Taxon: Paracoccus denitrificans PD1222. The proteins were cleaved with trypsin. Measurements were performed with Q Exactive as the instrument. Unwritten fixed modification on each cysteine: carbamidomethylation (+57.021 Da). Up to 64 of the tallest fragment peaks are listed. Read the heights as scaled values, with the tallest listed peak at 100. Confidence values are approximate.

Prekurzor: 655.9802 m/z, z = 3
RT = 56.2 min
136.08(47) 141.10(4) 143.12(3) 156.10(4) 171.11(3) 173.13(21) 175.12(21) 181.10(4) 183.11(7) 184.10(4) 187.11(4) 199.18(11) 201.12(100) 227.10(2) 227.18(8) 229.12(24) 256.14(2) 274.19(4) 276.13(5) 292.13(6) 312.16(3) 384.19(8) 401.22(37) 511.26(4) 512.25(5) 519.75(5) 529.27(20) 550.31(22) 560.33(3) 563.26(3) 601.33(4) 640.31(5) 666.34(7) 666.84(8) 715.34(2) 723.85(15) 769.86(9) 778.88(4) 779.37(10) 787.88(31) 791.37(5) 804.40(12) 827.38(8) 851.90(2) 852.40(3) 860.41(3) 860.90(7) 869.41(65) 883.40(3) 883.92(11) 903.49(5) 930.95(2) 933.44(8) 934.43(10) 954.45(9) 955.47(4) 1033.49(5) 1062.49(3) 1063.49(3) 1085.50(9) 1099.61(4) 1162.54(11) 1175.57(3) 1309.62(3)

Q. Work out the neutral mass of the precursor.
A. Using (m/z − 1.00728) × 3, the mass is 1964.919 Da.

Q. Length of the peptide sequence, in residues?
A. Residues: 15.

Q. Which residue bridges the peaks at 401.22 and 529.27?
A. They sit 128.05 apart, and that matches glutamine (Q) (residue mass 128.06).

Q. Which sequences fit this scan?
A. DLYQDRIEEFQQPER
Probability correct: 0.99

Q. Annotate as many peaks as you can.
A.
ion	m/z
immonium Y	136.08
y1	175.12
a2	201.12
int. PE	227.10
b2	229.12
y4-H2O++	256.14
int. FQ	276.13
int. YQ	292.13
y3-NH3	384.19
y3	401.22
y4-H2O	511.26
y4-NH3	512.25
y4	529.27
int. YQDR	563.26
y5-NH3	640.31
y10++	666.34
y10++ isotope	666.84
y11-NH3++	715.34
y11++	723.85
y12-H2O++	778.88
y12-NH3++	779.37
y12++	787.88
b6	791.37
y6	804.40
y13-H2O++	860.41
y13-NH3++	860.90
y13++	869.41
y7	933.44
b8	1033.49
y8	1062.49
y8 isotope	1063.49
b9	1162.54
y9	1175.57
b10	1309.62

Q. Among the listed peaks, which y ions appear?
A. y1, y3, y4, y6, y7, y8, y9, y10, y11, y12 and y13.